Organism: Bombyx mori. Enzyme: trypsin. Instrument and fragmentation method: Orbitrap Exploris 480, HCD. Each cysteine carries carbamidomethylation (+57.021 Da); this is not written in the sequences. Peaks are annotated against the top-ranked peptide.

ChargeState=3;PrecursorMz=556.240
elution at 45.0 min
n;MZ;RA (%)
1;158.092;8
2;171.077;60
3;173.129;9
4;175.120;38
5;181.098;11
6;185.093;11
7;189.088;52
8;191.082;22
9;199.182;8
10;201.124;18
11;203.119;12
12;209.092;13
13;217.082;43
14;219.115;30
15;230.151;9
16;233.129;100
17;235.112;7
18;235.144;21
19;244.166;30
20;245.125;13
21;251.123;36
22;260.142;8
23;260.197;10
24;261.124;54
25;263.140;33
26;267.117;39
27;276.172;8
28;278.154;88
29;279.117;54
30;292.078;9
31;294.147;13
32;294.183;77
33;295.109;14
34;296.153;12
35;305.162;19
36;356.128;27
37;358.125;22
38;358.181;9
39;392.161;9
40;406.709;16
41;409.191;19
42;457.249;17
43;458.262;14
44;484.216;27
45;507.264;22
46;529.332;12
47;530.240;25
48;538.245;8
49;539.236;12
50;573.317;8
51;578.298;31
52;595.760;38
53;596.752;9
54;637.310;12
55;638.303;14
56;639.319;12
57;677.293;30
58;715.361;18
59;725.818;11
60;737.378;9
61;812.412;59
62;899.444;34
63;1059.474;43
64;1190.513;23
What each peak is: 189.088 (a2), 217.082 (b2), 245.125 (y4-H2O 2+), 260.197 (y2), 358.181 (y6 2+), 406.709 (y7 2+), 484.216 (y12 3+), 507.264 (y4), 530.240 (y9 2+), 578.298 (y5), 595.760 (y10 2+), 677.293 (y11 2+), 715.361 (y6), 725.818 (y12 2+), 812.412 (y7), 899.444 (y8), 1059.474 (y9), 1190.513 (y10)
Candidate: TDPYMCSPHASCIK
Est. probability: 0.99
Formula: C69H107N19O23S3
Monoisotopic mass: 1665.6949 Da
Matched intensity: 32%
Bonds covered: 10 of 13
Protein: Nidogen (100286769, A0A8R2G7Q2)
Organism: Bombyx mori
Stretches of unproven order: T1-D2, S11-C12, I13-K14